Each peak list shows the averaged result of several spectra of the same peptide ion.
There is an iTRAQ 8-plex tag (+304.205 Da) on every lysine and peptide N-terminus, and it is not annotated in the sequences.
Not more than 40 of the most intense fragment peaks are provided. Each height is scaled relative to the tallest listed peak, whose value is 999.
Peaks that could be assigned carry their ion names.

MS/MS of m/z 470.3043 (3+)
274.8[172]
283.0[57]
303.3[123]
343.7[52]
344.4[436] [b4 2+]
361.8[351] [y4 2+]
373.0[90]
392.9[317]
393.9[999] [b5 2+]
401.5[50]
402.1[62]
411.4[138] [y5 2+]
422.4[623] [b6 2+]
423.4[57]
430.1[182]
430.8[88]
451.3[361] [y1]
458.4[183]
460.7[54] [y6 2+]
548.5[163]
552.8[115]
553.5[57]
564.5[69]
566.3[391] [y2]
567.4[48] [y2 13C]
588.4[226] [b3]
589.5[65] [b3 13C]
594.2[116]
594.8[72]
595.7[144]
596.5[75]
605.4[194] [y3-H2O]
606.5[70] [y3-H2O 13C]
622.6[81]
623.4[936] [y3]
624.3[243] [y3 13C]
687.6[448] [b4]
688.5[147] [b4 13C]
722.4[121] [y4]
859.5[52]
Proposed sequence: AIVVVGDK
Est. probability: 0.99
Chemical formula: C50[13C]14H113N15[15N]2O17
Calculated monoisotopic mass: 1407.8911 Da
Intensity explained: 71%
Bonds covered: 6 of 7
Species: Arabidopsis thaliana
Residues whose order the peaks leave open: A1-I2

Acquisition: Species: Arabidopsis thaliana. The fragmentation method was CID. Fragment tolerance: 0.5 m/z.